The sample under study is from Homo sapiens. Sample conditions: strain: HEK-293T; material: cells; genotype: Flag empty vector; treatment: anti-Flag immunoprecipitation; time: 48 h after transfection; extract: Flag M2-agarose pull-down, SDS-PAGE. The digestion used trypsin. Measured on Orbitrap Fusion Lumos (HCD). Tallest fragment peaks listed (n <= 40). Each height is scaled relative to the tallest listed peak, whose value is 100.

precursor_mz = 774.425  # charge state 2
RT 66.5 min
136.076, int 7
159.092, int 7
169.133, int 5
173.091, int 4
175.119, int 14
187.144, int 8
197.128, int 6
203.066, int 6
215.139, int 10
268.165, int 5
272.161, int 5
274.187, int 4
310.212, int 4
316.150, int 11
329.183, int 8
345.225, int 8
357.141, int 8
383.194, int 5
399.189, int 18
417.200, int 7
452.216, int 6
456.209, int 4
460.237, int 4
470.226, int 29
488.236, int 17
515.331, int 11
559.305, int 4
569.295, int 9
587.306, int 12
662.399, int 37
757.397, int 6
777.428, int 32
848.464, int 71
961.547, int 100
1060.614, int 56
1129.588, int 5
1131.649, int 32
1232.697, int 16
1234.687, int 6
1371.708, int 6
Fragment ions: TA internal = 173.09; y1 = 175.12; LT-CO internal = 187.14; LT-H2O internal = 197.13; b2 = 203.07; LT internal = 215.14; TAV internal = 272.16; y2 = 274.19; b3 = 316.15; y3 = 345.23; b4-H2O = 399.19; b4 = 417.20; a5 = 460.24; b5-H2O = 470.23; b5 = 488.24; y5 = 515.33; a6 = 559.31; b6-H2O = 569.30; b6 = 587.31; y6 = 662.40; y7 = 777.43; y8 = 848.46; y9 = 961.55; y10 = 1060.61; y11 = 1131.65; y12 = 1232.70
Call: SDLTAVLADFGLAVR - 99%
Mods: none
Monoisotopic mass: 1546.8355 Da
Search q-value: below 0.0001
Source protein: Activin receptor type-2B (ACVR2B, Q13705)
Protein's organism: Homo sapiens